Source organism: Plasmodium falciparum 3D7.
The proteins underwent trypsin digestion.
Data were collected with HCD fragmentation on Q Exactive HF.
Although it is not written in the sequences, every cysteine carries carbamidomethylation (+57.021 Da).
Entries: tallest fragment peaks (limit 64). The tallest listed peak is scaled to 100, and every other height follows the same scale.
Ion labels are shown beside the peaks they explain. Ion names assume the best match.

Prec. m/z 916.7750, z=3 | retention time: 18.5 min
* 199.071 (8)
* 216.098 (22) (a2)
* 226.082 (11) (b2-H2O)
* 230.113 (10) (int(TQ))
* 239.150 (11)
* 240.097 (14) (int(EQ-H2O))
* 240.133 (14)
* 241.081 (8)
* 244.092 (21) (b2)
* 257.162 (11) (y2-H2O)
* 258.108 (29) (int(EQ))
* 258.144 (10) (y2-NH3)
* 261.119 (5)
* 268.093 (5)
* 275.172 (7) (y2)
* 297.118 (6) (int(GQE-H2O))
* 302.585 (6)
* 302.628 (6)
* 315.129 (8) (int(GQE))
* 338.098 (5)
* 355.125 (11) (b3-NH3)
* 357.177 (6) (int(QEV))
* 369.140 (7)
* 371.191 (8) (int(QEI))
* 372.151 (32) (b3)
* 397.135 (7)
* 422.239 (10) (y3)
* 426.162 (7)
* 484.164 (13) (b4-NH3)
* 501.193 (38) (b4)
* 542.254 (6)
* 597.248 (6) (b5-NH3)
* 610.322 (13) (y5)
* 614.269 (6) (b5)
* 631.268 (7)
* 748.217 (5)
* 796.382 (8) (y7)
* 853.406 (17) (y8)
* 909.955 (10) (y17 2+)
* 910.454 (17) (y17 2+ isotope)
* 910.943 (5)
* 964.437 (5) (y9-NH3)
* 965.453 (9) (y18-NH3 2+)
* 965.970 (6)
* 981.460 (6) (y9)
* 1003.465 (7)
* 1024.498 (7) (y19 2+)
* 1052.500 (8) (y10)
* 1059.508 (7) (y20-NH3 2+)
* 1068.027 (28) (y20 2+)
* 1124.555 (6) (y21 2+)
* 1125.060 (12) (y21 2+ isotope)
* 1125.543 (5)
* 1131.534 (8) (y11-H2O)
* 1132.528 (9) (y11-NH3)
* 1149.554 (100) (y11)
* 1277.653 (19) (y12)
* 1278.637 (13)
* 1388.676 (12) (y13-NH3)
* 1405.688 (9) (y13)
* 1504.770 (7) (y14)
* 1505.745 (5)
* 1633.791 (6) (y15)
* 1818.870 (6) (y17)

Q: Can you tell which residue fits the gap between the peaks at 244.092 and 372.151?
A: That is a gap of 128.059, so it matches glutamine (Q) (residue mass 128.059).

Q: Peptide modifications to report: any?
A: No modification to report.

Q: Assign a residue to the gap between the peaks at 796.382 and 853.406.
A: The gap amounts to 57.024; the matching residue is glycine (G) at residue mass 57.021.

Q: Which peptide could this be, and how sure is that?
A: NEQEISTQGQEVQKPAQGGESTFQK, very high

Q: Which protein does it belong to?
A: Merozoite surface protein 7 (PF3D7_1335100, Q8IDX8), residues 185 to 209.

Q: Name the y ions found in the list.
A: y2, y3, y5, y7, y8, y9, y10, y11, y12, y13, y14, y15, y17, y19, y20 and y21.